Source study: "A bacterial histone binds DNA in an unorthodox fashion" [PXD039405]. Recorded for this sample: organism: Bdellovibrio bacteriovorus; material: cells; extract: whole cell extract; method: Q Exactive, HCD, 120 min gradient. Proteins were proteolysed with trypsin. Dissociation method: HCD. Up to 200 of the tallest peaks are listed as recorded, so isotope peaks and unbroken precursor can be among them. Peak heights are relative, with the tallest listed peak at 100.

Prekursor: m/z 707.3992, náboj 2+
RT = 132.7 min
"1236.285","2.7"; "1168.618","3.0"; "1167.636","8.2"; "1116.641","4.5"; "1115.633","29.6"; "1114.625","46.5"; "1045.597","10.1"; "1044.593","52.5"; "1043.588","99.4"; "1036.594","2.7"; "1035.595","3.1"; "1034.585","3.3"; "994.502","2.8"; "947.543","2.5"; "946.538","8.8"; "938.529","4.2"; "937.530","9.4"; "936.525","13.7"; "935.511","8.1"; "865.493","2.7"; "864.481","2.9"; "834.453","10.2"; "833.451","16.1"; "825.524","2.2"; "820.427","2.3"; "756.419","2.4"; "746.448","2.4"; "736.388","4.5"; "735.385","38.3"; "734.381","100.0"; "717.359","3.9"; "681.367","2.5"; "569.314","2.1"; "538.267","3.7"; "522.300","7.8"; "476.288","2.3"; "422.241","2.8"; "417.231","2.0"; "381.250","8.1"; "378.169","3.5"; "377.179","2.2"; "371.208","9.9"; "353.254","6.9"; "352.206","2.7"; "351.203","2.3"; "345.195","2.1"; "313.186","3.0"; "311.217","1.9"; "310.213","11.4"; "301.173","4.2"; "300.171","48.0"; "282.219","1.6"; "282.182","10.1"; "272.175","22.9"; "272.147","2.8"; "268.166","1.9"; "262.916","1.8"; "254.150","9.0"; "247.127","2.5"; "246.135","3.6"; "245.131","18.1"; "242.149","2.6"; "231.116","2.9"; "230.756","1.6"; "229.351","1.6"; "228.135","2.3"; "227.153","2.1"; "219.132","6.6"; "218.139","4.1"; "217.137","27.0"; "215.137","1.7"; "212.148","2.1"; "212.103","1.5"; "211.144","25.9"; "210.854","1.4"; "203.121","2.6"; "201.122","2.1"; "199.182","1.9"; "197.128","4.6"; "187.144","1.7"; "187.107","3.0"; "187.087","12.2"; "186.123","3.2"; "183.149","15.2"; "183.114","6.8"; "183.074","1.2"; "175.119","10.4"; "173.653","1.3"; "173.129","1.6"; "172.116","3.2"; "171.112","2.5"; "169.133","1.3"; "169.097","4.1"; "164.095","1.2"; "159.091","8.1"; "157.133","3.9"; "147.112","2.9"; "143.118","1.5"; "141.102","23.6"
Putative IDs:
  LWAPLVPVFSER [0.99]
PTMs: none
Error: +1.6 ppm
Matched intensity: 72%
Source protein: Alpha/beta hydrolase (B9G79_13950, A0A1Z3NAX4)
Protein positions: 20-31
Taxon: Bdellovibrio bacteriovorus
Measured neutral mass: 1412.784 Da
Peaks accounted for:
175.119	y1
538.267	y4
734.381	y6
833.451	y7
417.231	y7²⁺
946.538	y8
1043.588	y9
522.300	y9²⁺
1114.625	y10
300.171	b2
371.208	b3
717.359	y6-NH3
272.175	a2
141.102	int. AP-CO
169.097	int. AP
169.133	int. VP-CO
183.149	int. PL-CO
197.128	int. VP
211.144	int. PL
282.182	int. APL
310.213	int. PLV
381.250	int. APLV
159.091	imm W
212.148	int. PL iso1
301.173	b2 iso1
311.217	int. PLV iso1
735.385	y6 iso1
736.388	y6 iso2
834.453	y7 iso1
947.543	y8 iso1
1044.593	y9 iso1
1045.597	y9 iso2
1115.633	y10 iso1
1116.641	y10 iso2